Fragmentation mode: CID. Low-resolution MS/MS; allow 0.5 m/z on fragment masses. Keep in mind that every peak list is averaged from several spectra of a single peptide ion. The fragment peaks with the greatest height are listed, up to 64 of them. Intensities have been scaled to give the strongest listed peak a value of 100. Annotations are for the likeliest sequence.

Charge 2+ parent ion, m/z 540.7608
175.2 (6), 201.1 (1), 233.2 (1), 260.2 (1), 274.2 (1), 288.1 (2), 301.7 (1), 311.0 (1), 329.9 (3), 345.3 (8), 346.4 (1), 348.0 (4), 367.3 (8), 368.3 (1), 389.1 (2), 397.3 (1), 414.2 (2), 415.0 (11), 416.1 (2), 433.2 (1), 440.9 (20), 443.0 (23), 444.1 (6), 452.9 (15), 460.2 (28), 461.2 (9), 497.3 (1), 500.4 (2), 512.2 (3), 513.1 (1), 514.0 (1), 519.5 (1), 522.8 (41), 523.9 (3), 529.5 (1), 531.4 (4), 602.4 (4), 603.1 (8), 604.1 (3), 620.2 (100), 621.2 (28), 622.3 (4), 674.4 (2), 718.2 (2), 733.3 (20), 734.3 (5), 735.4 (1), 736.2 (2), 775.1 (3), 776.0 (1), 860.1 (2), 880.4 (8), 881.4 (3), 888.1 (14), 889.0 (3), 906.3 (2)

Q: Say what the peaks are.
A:
m/z 175.2: y1 +R
m/z 345.3: y3 +GI
m/z 460.2: y4 +D
m/z 620.2: y5 +C(+57.02)
m/z 733.3: y6 +I
m/z 367.3: y6(2+)
m/z 880.4: y7 +F
m/z 440.9: y7(2+)
m/z 348.0: b3 +EAF
m/z 461.2: b4 +I
m/z 734.3: y6+i
m/z 881.4: y7+i

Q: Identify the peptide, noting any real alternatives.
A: EAFIC(+57.02)DGIR
Reliability: very strong, 99%
Lower-ranked matches: n/a

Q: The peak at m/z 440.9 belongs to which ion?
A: The peak at m/z 440.9 is assigned to y7(2+), which represents the last 7 residues (FICDGIR), charge 2+.

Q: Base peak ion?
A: The signal at m/z 620.2 is annotated y5: the last 5 residues (CDGIR), charge 1+.

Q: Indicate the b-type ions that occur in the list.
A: b3 and b4.

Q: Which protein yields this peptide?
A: 3-oxoadipyl-CoA/3-oxo-5,6-dehydrosuberyl-CoA thiolase (paaJ, P0C7L2), residues 3 to 11.